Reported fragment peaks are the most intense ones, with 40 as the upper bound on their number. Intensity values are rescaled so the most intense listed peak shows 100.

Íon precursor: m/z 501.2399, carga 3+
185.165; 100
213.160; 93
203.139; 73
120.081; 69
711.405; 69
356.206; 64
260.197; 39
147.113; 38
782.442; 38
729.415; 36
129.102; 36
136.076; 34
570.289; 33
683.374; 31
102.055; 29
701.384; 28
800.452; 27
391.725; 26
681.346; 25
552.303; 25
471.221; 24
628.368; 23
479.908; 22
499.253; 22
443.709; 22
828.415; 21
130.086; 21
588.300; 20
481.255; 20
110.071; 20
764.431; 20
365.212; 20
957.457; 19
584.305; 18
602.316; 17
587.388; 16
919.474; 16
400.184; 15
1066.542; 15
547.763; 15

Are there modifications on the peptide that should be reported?
Yes. Modification list: oxidation on M1.

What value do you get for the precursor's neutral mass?
1500.698 Da = 3 × (m/z − 1.00728).

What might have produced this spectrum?
#1 M(+15.99)FLHEFEYELK - very strong

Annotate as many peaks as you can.
102.055 → immonium E
110.071 → immonium H
120.081 → immonium F
129.102 → y1-H2O
130.086 → y1-NH3
136.076 → immonium Y
147.113 → y1
260.197 → y2
479.908 → parent-CH4SO³⁺
481.255 → b4-CH4SO
547.763 → y8²⁺
552.303 → y4
681.346 → y5
828.415 → y6
957.457 → y7

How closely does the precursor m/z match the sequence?
The calculated value is m/z 501.2392, and the resulting error is +1.3 ppm.

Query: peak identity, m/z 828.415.
At m/z 828.415 the ion is y6, which denotes the last 6 residues (FEYELK), charge 1+.

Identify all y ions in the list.
y1, y2, y4, y5, y6, y7 and y8.